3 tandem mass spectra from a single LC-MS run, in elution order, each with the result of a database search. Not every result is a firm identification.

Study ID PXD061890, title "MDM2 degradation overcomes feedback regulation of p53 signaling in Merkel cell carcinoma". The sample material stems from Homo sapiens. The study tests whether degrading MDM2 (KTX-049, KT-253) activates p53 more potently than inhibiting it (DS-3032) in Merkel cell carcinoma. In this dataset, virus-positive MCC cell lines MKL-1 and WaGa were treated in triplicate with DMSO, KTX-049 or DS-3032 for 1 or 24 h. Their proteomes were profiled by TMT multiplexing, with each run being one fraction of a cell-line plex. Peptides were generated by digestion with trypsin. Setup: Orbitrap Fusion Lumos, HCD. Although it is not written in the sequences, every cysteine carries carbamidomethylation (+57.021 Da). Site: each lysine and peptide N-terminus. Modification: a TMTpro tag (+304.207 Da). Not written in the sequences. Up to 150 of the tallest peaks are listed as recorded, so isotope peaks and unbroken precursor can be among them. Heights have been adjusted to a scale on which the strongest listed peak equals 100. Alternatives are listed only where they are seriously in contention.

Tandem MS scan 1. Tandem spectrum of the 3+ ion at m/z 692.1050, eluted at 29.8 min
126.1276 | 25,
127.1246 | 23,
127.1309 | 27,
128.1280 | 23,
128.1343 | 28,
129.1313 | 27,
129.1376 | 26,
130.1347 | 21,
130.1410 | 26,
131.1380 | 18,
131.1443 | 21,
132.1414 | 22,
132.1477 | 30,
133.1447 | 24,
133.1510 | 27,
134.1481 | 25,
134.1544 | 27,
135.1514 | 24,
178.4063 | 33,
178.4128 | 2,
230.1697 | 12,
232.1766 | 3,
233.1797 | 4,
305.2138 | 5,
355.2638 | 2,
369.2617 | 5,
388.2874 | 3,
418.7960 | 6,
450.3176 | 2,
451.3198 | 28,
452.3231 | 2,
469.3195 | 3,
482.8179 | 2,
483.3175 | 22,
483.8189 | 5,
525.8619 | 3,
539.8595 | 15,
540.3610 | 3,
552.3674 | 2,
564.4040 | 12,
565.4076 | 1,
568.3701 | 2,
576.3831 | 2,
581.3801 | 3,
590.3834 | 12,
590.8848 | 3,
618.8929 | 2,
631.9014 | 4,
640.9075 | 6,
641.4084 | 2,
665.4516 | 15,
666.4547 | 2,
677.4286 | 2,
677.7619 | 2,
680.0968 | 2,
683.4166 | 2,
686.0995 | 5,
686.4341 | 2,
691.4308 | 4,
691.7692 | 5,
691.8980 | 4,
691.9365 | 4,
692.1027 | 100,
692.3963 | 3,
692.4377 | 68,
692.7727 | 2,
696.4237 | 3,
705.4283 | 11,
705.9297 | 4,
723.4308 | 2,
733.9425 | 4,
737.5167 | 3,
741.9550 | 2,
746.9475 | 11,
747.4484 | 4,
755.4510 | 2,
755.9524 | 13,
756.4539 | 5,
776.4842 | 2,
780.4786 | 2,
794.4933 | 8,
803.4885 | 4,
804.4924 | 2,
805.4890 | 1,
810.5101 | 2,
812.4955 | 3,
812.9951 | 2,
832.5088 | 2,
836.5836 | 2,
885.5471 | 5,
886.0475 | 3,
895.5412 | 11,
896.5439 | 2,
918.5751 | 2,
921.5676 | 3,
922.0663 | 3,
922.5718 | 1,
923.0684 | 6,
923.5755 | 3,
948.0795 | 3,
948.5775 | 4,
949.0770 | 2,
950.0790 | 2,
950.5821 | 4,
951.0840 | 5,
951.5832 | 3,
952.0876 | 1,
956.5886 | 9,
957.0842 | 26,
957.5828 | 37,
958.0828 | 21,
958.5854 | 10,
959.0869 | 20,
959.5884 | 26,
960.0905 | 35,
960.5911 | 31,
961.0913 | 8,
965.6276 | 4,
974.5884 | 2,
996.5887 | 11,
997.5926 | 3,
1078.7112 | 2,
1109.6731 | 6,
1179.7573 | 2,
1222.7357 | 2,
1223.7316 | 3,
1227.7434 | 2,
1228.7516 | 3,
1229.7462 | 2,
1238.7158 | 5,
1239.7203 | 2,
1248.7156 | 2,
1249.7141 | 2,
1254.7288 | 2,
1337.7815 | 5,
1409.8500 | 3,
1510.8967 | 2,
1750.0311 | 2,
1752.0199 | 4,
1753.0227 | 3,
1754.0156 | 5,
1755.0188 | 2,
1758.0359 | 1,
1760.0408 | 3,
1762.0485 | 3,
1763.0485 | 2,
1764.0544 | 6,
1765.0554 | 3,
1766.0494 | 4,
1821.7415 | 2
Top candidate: KVEITTETIK (almost certain)
Modifications: only the fixed ones; Precursor mass error: +3.1 ppm; Cleavages seen: 9 of 9; Protein match: GPI-anchor transamidase (PIGK, Q92643)
Peak assignments: 451.32 y1+ | 564.40 y2+ | 665.45 y3+ | 794.49 y4+ | 895.54 y5+ | 996.59 y6+ | 1109.67 y7+ | 1238.72 y8+ | 1337.78 y9+ | 737.52 b1+ | 369.26 b1++ | 836.58 b2+ | 418.80 b2++ | 965.63 b3+ | 483.32 b3++ | 1078.71 b4+ | 539.86 b4++ | 1179.76 b5+ | 590.38 b5++ | 640.91 b6++ | 1409.85 b7+ | 705.43 b7++ | 1510.90 b8+ | 755.95 b8++ | 812.50 b9++ | 776.48 y4-H2O+ | 581.38 b5-H2O++ | 631.90 b6-H2O++ | 696.42 b7-H2O++ | 746.95 b8-H2O++ | 803.49 b9-H2O++ | 686.10 precursor-H2O+++ | 692.10 precursor+++ | 305.21 intact tag | 126.13 tag reporter | 127.12 tag reporter | 127.13 tag reporter | 128.13 tag reporter | 128.13 tag reporter | 129.13 tag reporter | 129.14 tag reporter | 130.13 tag reporter | 130.14 tag reporter | 131.14 tag reporter | 131.14 tag reporter | 132.14 tag reporter | 132.15 tag reporter | 133.14 tag reporter | 133.15 tag reporter | 134.15 tag reporter | 134.15 tag reporter | 135.15 tag reporter | 452.32 y1+ isotope | 483.82 b3++ isotope | 540.36 b4++ isotope | 565.41 y2+ isotope | 590.88 b5++ isotope | 641.41 b6++ isotope | 666.45 y3+ isotope | 686.43 precursor-H2O+++ isotope | 692.44 precursor+++ isotope | 692.77 precursor+++ 2nd isotope | 705.93 b7++ isotope | 747.45 b8-H2O++ isotope | 756.45 b8++ isotope | 813.00 b9++ isotope | 896.54 y5+ isotope | 997.59 y6+ isotope | 1239.72 y8+ isotope

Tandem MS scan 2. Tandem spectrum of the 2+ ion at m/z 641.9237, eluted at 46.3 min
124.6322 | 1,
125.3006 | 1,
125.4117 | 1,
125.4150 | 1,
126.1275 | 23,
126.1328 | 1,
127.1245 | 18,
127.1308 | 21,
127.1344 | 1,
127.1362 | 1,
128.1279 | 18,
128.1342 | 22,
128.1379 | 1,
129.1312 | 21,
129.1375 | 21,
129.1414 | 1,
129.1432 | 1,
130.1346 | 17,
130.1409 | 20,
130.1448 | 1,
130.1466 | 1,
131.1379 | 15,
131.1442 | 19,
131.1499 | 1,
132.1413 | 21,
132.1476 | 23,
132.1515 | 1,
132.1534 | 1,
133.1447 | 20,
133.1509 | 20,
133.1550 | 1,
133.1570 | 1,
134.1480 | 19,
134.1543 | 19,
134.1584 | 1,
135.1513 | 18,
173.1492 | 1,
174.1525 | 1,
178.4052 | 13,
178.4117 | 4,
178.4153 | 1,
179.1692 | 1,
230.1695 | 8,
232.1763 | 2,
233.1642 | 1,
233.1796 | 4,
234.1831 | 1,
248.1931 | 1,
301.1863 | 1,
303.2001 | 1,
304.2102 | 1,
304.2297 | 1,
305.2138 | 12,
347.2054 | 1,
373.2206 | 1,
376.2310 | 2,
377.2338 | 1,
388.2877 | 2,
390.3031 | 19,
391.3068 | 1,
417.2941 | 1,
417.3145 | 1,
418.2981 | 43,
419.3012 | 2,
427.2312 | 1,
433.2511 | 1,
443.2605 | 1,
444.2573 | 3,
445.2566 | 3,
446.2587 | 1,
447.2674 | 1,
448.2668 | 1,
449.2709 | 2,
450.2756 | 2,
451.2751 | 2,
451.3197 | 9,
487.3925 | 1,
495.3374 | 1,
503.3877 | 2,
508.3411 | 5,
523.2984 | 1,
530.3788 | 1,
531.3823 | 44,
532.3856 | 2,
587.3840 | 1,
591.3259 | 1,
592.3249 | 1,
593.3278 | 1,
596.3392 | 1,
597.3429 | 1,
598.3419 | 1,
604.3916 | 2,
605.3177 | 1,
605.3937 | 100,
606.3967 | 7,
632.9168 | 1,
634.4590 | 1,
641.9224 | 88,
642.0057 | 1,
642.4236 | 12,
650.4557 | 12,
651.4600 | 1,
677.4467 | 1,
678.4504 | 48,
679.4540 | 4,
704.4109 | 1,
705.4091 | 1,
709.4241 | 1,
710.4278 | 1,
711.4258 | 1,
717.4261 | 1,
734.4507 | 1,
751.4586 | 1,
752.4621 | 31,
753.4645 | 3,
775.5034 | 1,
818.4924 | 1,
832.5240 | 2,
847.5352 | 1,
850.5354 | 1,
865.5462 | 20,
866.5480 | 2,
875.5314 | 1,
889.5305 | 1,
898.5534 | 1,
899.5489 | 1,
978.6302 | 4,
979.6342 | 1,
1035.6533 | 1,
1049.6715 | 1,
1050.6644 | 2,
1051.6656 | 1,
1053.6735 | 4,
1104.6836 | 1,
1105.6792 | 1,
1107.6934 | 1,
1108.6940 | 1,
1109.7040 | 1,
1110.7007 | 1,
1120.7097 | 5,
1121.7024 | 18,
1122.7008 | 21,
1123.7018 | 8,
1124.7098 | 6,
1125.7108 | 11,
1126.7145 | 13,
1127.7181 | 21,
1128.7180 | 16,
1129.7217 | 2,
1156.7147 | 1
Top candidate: LIRPRAPR (more likely than not)
Peak assignments: 752.46 y6+ | 865.55 y7+ | 418.30 b1+ | 531.38 b2+ | 390.30 a1+ | 503.39 a2+ | 632.92 precursor-H2O++ | 641.92 precursor++ | 305.21 intact tag | 126.13 tag reporter | 126.13 tag reporter | 127.12 tag reporter | 127.13 tag reporter | 127.13 tag reporter | 127.14 tag reporter | 128.13 tag reporter | 128.13 tag reporter | 128.14 tag reporter | 129.13 tag reporter | 129.14 tag reporter | 129.14 tag reporter | 129.14 tag reporter | 130.13 tag reporter | 130.14 tag reporter | 130.14 tag reporter | 130.15 tag reporter | 131.14 tag reporter | 131.14 tag reporter | 131.15 tag reporter | 132.14 tag reporter | 132.15 tag reporter | 132.15 tag reporter | 132.15 tag reporter | 133.14 tag reporter | 133.15 tag reporter | 133.16 tag reporter | 133.16 tag reporter | 134.15 tag reporter | 134.15 tag reporter | 134.16 tag reporter | 135.15 tag reporter | 391.31 a1+ isotope | 419.30 b1+ isotope | 532.39 b2+ isotope | 642.42 precursor++ isotope | 753.46 y6+ isotope | 866.55 y7+ isotope

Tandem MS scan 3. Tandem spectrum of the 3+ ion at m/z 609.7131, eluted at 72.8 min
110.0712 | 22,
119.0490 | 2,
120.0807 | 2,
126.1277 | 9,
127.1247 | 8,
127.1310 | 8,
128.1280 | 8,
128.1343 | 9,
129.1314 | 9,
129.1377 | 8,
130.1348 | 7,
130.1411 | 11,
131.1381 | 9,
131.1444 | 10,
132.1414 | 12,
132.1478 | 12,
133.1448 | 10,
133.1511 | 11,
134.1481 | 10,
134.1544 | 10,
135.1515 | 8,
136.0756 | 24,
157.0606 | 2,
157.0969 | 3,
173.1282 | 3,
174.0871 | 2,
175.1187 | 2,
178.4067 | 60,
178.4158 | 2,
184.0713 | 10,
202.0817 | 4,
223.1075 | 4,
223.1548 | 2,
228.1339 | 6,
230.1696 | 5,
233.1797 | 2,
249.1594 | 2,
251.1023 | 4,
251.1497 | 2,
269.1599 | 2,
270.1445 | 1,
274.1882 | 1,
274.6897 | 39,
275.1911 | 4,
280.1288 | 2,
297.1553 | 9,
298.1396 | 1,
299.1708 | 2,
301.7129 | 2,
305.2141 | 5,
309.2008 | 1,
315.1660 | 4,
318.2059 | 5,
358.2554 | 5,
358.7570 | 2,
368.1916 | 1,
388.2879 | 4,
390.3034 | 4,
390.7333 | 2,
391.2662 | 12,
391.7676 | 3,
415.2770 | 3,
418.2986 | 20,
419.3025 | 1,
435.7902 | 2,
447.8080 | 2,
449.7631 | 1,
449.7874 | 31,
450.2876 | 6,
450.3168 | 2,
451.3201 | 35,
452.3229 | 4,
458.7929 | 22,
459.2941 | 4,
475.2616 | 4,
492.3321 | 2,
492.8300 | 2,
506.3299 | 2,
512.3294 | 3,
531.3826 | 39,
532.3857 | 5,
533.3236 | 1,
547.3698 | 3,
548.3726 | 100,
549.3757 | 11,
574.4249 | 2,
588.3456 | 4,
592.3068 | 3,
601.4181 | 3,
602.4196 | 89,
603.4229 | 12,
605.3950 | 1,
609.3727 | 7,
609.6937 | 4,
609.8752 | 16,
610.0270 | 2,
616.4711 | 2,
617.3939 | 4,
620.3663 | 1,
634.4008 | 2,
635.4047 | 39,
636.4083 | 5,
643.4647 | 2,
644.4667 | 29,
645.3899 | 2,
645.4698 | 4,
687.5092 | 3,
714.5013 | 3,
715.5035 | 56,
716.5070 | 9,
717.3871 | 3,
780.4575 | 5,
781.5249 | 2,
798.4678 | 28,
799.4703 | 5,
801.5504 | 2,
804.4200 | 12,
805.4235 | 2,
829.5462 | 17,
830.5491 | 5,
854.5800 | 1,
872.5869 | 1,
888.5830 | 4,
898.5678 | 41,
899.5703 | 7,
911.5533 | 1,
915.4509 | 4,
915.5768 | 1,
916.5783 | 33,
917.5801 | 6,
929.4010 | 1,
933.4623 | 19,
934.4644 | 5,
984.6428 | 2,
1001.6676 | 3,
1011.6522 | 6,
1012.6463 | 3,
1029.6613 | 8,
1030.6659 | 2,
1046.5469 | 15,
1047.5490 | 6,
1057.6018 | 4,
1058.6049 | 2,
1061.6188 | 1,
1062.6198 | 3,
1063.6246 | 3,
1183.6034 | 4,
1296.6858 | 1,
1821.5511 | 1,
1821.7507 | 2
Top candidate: LLALNSLYSPK (almost certain)
Modifications: only the fixed ones; Precursor mass error: +0.7 ppm; Cleavages seen: 10 of 10; Protein match: DNA-dependent protein kinase catalytic subunit (PRKDC, P78527)
Peak assignments: 451.32 y1+ | 548.37 y2+ | 274.69 y2++ | 635.40 y3+ | 318.21 y3++ | 798.47 y4+ | 911.55 y5+ | 418.30 b1+ | 531.38 b2+ | 602.42 b3+ | 715.50 b4+ | 829.55 b5+ | 916.58 b6+ | 1029.66 b7+ | 617.39 y3-H2O+ | 309.20 y3-H2O++ | 780.46 y4-H2O+ | 390.73 y4-H2O++ | 898.57 b6-H2O+ | 1011.65 b7-H2O+ | 390.30 a1+ | 574.42 a3+ | 687.51 a4+ | 801.55 a5+ | 888.58 a6+ | 1001.67 a7+ | 174.09 NS-CO internal | 184.07 NS-H2O internal | 202.08 NS internal | 223.11 YS-CO internal | 228.13 LN internal | 251.10 YS internal | 297.16 LNS-H2O internal | 299.17 ALN internal | 315.17 LNS internal | 136.08 Imm-Y | 305.21 intact tag | 126.13 tag reporter | 127.12 tag reporter | 127.13 tag reporter | 128.13 tag reporter | 128.13 tag reporter | 129.13 tag reporter | 129.14 tag reporter | 130.13 tag reporter | 130.14 tag reporter | 131.14 tag reporter | 131.14 tag reporter | 132.14 tag reporter | 132.15 tag reporter | 133.14 tag reporter | 133.15 tag reporter | 134.15 tag reporter | 134.15 tag reporter | 135.15 tag reporter | 275.19 y2++ isotope | 419.30 b1+ isotope | 452.32 y1+ isotope | 532.39 b2+ isotope | 549.38 y2+ isotope | 603.42 b3+ isotope | 636.41 y3+ isotope | 716.51 b4+ isotope | 799.47 y4+ isotope | 830.55 b5+ isotope | 899.57 b6-H2O+ isotope | 917.58 b6+ isotope | 1030.67 b7+ isotope